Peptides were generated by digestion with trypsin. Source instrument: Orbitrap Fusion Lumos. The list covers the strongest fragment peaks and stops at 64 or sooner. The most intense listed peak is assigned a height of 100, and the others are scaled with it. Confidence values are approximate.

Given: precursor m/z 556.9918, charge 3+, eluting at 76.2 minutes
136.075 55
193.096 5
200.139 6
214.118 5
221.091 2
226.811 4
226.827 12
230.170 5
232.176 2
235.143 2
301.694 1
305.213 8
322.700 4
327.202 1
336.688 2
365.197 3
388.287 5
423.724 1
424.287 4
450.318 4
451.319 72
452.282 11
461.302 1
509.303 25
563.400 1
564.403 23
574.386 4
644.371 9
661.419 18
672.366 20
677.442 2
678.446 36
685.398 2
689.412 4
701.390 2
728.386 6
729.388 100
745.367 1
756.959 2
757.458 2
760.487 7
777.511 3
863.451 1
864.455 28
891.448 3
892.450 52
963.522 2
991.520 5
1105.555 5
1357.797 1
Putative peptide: (+304.21)-FGYGYVNLK(+304.21)
Confidence in the match: 99%
Lower-ranked matches: nothing close
Molecular formula: C68[13C]14H123N13[15N]4O19
Monoisotopic mass: 1667.9532 Da
Error: +0.2 ppm
Bond coverage: 8 of 8
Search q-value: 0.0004
Measured neutral mass: 1667.954 Da
Stretches of unproven order: none
Interpreted peaks: imm Y 136.075, int GY-CO 193.096, int VN 214.118, int GY 221.091, whole tag 305.213, int VNL 327.202, a1 424.287, y1 451.319, b1 452.282, b2 509.303, y2 564.403, a3 644.371, y3-NH3 661.419, b3 672.366, y3 678.446, a4 701.390, b4 729.388, y4-NH3 760.487, y4 777.511, a5 864.455, b5 892.450, a6 963.522, b6 991.520, b7 1105.555